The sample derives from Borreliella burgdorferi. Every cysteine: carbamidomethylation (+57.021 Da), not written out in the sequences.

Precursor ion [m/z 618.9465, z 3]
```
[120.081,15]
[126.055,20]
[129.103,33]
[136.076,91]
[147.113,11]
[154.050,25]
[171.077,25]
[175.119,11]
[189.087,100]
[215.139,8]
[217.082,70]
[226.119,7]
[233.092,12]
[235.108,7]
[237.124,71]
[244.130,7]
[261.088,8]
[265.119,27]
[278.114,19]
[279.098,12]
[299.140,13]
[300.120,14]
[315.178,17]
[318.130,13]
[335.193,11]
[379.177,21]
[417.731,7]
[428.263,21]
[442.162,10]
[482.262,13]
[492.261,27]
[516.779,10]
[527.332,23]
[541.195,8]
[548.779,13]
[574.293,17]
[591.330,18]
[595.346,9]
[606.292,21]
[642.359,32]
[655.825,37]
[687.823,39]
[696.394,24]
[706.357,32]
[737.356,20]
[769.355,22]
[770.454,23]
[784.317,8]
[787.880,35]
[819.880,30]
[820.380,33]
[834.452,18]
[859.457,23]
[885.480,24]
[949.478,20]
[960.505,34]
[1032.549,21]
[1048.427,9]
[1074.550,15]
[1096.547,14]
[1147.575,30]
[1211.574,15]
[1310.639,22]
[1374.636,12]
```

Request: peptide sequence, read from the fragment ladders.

With a charge of 3+, the precursor at m/z 618.9465 amounts to 1853.818 Da as a neutral molecule.

y ions, from the C-terminus, starting at water plus a proton (19.018):
y1 175.119: +156.101 = R
y3 379.177: +204.058 = possibly G + M(+15.99)
y4 492.261: +113.084 = L/I
y5 591.330: +99.069 = V
y6 706.357: +115.027 = D
y7 834.452: +128.095 = K
y8 949.478: +115.026 = D
y9 1096.547: +147.069 = F
y10 1211.574: +115.027 = D
y11 1374.636: +163.062 = Y
Subtracting the last y ion from MH+: 480.19 = an unassigned stretch

With a proton (1.007) as the starting point, the b ladder from the N-terminus reads:
b2 217.082: +216.075 = possibly D + T, or E + S
b3 318.130: +101.048 = T

From b 318.130, y 1374.636 and the neutral mass: 163.07 = Y

These singly charged ions give only part of the sequence: [216.075]TYYDFDKDVL[204.058]R. Any L could be I.

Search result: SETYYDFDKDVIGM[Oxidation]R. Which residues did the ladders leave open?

The gap of 216.075 is SE, calculated 216.075.
The gap of 204.058 is GM[Oxidation], calculated 204.057.
Total: 1853.814 Da calculated, 1853.818 Da from the precursor.

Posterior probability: 0.99
Assignments: 175.119 is y1, 379.177 is y3, 492.261 is y4, 591.330 is y5, 706.357 is y6, 834.452 is y7, 417.731 is y7^2, 949.478 is y8, 1096.547 is y9, 548.779 is y9^2, 1211.574 is y10, 606.292 is y10^2, 1374.636 is y11, 687.823 is y11^2, 769.355 is y12^2, 819.880 is y13^2, 217.082 is b2, 318.130 is b3, 315.178 is y3-64, 428.263 is y4-64, 527.332 is y5-64, 642.359 is y6-64, 770.454 is y7-64, 885.480 is y8-64, 1032.549 is y9-64, 516.779 is y9-64^2, 1147.575 is y10-64, 574.293 is y10-64^2, 1310.639 is y11-64, 655.825 is y11-64^2, 737.356 is y12-64^2, 787.880 is y13-64^2, 300.120 is b3-18, 189.087 is a2, 237.124 is int(TY-28), 244.130 is int(DK), 265.119 is int(TY), 279.098 is int(YD), 442.162 is int(YYD), 541.195 is int(YDFD), 120.081 is imm. F, 136.076 is imm. Y, 820.380 is y13^2 isotope